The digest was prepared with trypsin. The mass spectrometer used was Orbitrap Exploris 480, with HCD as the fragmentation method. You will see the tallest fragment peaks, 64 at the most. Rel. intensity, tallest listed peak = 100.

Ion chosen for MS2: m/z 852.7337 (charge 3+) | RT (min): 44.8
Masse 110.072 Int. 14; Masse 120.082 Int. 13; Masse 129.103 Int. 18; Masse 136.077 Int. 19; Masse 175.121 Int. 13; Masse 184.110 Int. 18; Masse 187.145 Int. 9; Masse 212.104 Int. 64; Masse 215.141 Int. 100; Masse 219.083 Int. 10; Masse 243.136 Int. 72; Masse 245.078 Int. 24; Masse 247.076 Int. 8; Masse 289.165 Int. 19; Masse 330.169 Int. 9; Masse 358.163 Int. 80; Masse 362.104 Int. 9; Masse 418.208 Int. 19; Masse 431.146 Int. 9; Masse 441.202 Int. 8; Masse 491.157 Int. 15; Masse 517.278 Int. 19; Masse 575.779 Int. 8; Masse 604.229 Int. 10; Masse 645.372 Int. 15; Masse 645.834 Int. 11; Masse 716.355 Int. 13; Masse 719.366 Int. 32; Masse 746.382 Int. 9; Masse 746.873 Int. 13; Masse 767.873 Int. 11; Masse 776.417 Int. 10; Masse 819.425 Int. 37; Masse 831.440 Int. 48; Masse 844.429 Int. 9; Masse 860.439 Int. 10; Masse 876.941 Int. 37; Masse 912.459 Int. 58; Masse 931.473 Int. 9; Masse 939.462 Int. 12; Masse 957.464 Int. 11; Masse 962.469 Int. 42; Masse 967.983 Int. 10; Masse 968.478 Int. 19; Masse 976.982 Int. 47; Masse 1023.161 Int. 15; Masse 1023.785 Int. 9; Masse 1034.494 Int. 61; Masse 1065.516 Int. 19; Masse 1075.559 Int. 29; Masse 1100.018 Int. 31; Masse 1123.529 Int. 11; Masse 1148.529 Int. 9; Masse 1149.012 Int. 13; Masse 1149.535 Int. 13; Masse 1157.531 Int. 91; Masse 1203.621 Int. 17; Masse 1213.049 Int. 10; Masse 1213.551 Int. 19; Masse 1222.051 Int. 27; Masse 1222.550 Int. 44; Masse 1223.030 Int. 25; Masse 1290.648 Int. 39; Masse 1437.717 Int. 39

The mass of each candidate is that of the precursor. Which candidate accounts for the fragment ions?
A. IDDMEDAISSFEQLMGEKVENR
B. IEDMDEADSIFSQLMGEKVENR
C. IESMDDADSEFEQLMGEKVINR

B

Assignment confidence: confident, 99%
Assigned peaks:
120.082  immonium F
175.121  y1
215.141  a2
219.083  int DM-CO
243.136  b2
245.078  int ED
247.076  int DM
289.165  y2
330.169  a3
358.163  b3
362.104  int DMD
418.208  y3
431.146  int DEAD
517.278  y4
604.229  b5
645.372  y5
645.834  y11++
719.366  y12++
819.425  y14++
831.440  y7
876.941  y15++
912.459  y16++
962.469  y8
967.983  y17-H2O++
968.478  y17-NH3++
976.982  y17++
1034.494  y18++
1075.559  y9
1100.018  y19++
1148.529  y20-H2O++
1149.012  y20-NH3++
1157.531  y20++
1203.621  y10
1213.049  y21-H2O++
1213.551  y21-NH3++
1222.051  y21++
1222.550  y21++ iso1
1290.648  y11
1437.717  y12